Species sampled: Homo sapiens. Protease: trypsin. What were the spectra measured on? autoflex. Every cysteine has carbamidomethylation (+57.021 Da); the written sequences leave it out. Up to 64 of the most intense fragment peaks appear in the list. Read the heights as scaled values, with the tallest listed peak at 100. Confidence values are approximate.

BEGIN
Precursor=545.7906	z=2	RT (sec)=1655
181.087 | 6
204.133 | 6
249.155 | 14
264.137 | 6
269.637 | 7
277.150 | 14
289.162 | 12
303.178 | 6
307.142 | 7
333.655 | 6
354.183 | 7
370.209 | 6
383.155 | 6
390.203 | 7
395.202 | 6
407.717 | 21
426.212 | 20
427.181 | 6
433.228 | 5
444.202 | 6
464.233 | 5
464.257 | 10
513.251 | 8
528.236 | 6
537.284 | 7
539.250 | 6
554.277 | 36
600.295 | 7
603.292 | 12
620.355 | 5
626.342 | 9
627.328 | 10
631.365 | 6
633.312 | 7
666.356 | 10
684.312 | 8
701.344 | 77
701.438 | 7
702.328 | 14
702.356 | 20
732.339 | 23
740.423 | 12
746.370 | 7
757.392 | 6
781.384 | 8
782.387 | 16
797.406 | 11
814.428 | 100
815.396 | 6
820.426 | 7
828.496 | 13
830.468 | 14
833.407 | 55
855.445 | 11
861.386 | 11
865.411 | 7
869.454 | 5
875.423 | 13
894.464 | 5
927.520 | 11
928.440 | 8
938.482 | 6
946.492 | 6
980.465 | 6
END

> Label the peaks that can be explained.
y3 289.162, y4 426.212, y5 554.277, y6 701.344, y7 814.428, y7²⁺ 407.717, y8 927.520, y8²⁺ 464.257, b2 277.150, y6-NH3 684.312, y7-NH3 797.406, a2 249.155, precursor-NH3²⁺ 537.284

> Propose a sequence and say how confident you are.
YILFQHGGR, firm

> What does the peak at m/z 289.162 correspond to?
m/z 289.162: y3, the last 3 residues (GGR), charge 1+.

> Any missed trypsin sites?
None.